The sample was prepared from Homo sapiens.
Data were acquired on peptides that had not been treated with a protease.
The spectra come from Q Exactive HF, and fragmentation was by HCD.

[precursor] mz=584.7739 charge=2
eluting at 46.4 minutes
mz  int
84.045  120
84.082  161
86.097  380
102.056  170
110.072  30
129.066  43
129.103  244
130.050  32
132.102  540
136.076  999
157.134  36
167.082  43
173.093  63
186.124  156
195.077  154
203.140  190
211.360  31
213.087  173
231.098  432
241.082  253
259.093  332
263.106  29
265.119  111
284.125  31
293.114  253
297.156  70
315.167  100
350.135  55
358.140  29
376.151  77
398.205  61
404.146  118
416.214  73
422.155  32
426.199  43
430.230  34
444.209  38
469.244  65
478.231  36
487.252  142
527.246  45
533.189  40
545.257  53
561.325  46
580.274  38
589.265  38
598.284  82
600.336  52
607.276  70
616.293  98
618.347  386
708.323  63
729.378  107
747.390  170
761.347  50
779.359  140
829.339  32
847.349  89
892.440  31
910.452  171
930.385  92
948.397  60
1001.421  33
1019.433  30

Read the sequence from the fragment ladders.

The uncharged mass of the precursor at m/z 584.7739 (2+) is 1167.533 Da.

The y series goes from the C-terminus, and its starting value is water plus a proton (19.018):
y1 132.102: +113.084 = L/I
y2 203.140: +71.038 = A
y? 561.325: +358.185 = a gap, not read here
y? 618.347: +57.022 = G
y? 747.390: +129.043 = E
y? 910.452: +163.062 = Y
MH+ exceeds the last y ion by 258.09, corresponding to a gap consistent with E + E

In the b series, reading runs from the N-terminus and begins at a proton (1.007):
b2 259.093: +258.086 = a gap consistent with E + E
b3 422.155: +163.062 = Y

That gives (258.086 Da)YEG(358.185 Da)AL; these steps do not settle the rest. Any L could be I.

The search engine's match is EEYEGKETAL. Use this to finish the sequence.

EE accounts for the 258.086 gap (calc. 258.085).
KET accounts for the 358.185 gap (calc. 358.185).
Peptide mass: 1167.530 Da (calculated).

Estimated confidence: 0.99
Peaks accounted for: y1 +L at 132.102 | y2 +A at 203.140 | y5 +KET at 561.325 | y6 +G at 618.347 | y7 +E at 747.390 | y8 +Y at 910.452 | b2 +EE at 259.093 | b3 +Y at 422.155 | y6-H2O at 600.336 | y7-H2O at 729.378 | y8-H2O at 892.440 | b2-H2O at 241.082 | b3-H2O at 404.146 | b4-H2O at 533.189 | b7-H2O at 847.349 | b8-H2O at 948.397 | b9-H2O at 1019.433 | a1 at 102.056 | a2 at 231.098 | internal TA at 173.093 | internal GK at 186.124 | internal EY-CO at 265.119 | internal EY at 293.114 | internal EGK-H2O at 297.156 | internal EGK at 315.167 | internal YEG at 350.135 | internal GKET at 416.214 | internal KETA at 430.230 | internal EGKE at 444.209 | internal YEGK at 478.231 | imm(E-H2O) at 84.045 | imm(K-NH3) at 84.082 | imm(L/I) at 86.097 | imm(Y) at 136.076